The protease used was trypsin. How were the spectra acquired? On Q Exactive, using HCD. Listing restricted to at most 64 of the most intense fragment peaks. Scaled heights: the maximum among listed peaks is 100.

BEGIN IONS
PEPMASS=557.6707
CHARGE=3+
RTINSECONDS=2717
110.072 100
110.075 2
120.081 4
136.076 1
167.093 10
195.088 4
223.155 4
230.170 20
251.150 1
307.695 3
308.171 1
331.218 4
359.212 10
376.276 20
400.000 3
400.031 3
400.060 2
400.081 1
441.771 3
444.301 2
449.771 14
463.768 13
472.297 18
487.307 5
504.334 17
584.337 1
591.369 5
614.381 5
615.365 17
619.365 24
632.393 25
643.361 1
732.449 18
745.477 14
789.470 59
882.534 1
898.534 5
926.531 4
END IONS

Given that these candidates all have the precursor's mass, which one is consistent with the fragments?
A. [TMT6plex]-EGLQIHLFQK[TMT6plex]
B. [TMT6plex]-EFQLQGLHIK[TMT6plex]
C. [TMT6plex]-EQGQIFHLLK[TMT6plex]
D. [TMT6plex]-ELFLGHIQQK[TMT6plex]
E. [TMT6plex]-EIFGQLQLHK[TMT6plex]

D: [TMT6plex]-ELFLGHIQQK[TMT6plex].

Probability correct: 99%
Assignments: [(110.072, "immonium H"), (120.081, "immonium F"), (167.093, "int(GH-CO)"), (195.088, "int(GH)"), (223.155, "int(HI-CO)"), (230.170, "cleaved tag"), (251.150, "int(HI)"), (308.171, "int(LGH)"), (331.218, "a1"), (359.212, "b1"), (376.276, "y1"), (441.771, "y5++"), (444.301, "a2"), (463.768, "b6++"), (472.297, "b2"), (487.307, "y2-NH3"), (504.334, "y2"), (584.337, "b8++"), (591.369, "a3"), (614.381, "y3-H2O"), (615.365, "y3-NH3"), (619.365, "b3"), (632.393, "y3"), (732.449, "b4"), (745.477, "y4"), (789.470, "b5"), (882.534, "y5"), (898.534, "a6"), (926.531, "b6")]